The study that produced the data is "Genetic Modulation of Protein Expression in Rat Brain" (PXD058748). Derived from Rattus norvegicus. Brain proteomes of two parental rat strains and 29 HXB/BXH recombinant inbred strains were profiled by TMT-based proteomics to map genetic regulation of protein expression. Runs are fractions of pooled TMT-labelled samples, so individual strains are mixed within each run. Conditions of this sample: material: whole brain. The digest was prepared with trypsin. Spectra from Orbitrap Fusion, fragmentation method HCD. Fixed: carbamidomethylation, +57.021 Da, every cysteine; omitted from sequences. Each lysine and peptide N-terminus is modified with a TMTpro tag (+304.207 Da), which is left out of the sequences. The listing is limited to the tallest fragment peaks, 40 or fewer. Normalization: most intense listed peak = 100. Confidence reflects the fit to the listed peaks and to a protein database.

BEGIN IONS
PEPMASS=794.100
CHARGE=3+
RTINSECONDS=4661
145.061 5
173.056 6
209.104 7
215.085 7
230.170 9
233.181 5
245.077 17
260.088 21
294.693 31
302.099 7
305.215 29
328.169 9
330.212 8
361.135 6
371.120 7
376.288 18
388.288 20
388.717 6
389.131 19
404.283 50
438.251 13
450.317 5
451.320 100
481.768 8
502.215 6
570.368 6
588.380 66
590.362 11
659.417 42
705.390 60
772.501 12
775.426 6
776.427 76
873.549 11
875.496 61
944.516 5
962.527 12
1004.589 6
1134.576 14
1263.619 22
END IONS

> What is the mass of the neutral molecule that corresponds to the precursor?
The calculation (m/z − 1.00728) × 3 returns 2379.278 Da.

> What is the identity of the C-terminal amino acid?
Residue: lysine (K).

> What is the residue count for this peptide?
A total of 16 residues.

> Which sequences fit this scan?
VWDAVSGDELMTLAHK (very high)

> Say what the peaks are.
145.061  int. SG
173.056  int. GD
209.104  int. AH
245.077  int. DE
260.088  int. SGD
294.693  y2^2
302.099  int. GDE
305.215  whole tag
330.212  y3^2
376.288  a1
389.131  int. SGDE
404.283  b1
451.320  y1
570.368  y2-18
588.380  y2
590.362  b2
659.417  y3
705.390  b3
772.501  y4
776.427  b4
873.549  y5
875.496  b5
944.516  b6-18
962.527  b6
1004.589  y6
1134.576  b8
1263.619  b9

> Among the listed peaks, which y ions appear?
y1, y2, y3, y4, y5 and y6.

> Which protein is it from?
Serine-threonine kinase receptor-associated protein (Strap, Q5XIG8), residues 85 to 100; number of other genes with the same peptide: 1.

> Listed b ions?
b1, b2, b3, b4, b5, b6, b8 and b9.